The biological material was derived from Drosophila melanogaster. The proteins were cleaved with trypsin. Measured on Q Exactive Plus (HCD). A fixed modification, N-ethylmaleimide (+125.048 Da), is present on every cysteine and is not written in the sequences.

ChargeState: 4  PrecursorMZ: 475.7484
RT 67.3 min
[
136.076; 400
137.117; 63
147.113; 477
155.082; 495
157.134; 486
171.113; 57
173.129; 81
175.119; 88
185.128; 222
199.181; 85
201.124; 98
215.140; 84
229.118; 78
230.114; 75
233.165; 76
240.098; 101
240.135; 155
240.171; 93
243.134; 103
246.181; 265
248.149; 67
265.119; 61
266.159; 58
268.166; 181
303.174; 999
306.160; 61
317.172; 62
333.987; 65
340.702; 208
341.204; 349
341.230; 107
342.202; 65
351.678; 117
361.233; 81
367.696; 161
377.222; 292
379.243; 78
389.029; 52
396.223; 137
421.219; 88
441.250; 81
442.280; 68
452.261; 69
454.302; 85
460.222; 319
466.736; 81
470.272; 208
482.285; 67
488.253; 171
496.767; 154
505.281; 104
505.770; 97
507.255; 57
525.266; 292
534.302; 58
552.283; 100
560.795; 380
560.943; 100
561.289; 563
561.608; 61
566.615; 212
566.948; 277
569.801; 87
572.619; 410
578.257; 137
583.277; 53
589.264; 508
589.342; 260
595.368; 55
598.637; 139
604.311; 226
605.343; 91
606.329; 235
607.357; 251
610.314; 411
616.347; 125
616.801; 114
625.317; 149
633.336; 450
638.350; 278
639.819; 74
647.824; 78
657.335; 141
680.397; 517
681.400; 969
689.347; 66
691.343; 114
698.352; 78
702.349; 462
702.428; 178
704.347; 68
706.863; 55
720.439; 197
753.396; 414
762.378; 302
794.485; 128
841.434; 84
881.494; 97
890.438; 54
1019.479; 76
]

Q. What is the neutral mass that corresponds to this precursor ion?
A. 1898.964 Da, calculated as (m/z − 1.00728) × 4.

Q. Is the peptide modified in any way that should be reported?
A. Negative.

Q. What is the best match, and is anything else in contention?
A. ALREYEQEKFTQMVK
Est. probability: 99%

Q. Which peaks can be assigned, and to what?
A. y9-NH3(2+) = 561.289; a2 = 157.134; y1 = 147.113; b5 = 633.336; y6 = 753.396; y14(3+) = 610.314; y13(3+) = 572.619; Imm-Y = 136.076; y9-H2O(2+) = 560.795; internal TQMV = 460.222; b6 = 762.378; y3 = 377.222; y2 = 246.181; y5 = 606.329; b2 = 185.128; b4 = 470.272; y4-NH3 = 488.253; y8-H2O(2+) = 496.767; y10-H2O(2+) = 625.317; internal REYE = 578.257; b3 = 341.230; y4 = 505.281; y8(2+) = 505.770; y7 = 881.494; a5 = 605.343; y9(2+) = 569.801; y7(2+) = 441.250; b10(2+) = 647.824; b11(2+) = 698.352; b8 = 1019.479; b4-H2O = 452.261; a4 = 442.280; b11-H2O(2+) = 689.347; b5(2+) = 317.172; b7 = 890.438

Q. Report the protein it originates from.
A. T-complex protein 1 subunit epsilon (CCT5, Q7KKI0), residues 277 to 291 (not unique: other genes encoding it, 1).

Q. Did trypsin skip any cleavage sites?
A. 2 skipped, after R3 and K9.

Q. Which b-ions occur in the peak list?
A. b2, b3, b4, b5, b6, b7, b8, b10 and b11.

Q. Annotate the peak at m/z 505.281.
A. Assignment for m/z 505.281: y4, i.e. the last 4 residues (QMVK), charge 1+.